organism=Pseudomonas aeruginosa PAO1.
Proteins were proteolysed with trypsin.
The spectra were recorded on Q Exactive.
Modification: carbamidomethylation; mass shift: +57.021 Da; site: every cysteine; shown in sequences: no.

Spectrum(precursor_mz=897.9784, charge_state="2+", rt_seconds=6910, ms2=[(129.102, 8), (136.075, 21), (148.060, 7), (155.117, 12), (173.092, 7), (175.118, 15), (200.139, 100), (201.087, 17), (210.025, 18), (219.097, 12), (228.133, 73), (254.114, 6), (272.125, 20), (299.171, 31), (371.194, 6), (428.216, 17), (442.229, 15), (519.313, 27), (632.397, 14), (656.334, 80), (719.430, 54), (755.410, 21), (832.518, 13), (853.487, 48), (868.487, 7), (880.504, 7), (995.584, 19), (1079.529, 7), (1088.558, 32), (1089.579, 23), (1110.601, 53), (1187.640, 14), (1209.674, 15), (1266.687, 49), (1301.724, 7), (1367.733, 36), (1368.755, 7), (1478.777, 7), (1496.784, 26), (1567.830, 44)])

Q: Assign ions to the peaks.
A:
519.313  y5
632.397  y6 +I
719.430  y7 +S
832.518  y8 +I
995.584  y9 +Y
1110.601  y10 +D
1209.674  y11 +V
1266.687  y12 +G
1367.733  y13 +T
1496.784  y14 +E
1567.830  y15 +A
228.133  b2 +NI
299.171  b3 +A
428.216  b4 +E
129.102  y1-H2O
1478.777  y14-H2O
200.139  a2
173.092  int(AE-CO)
201.087  int(AE)
272.125  int(GVD)
136.075  imm(Y)

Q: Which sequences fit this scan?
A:
- NIAETGVDYISIGTLTK | 0.99

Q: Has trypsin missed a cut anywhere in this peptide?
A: Missed sites: 0.

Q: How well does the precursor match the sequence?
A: The calculated value is m/z 897.9778, and the resulting error is +0.6 ppm.

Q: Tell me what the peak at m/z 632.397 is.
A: Assignment for m/z 632.397: y6, i.e. the last 6 residues (IGTLTK), charge 1+.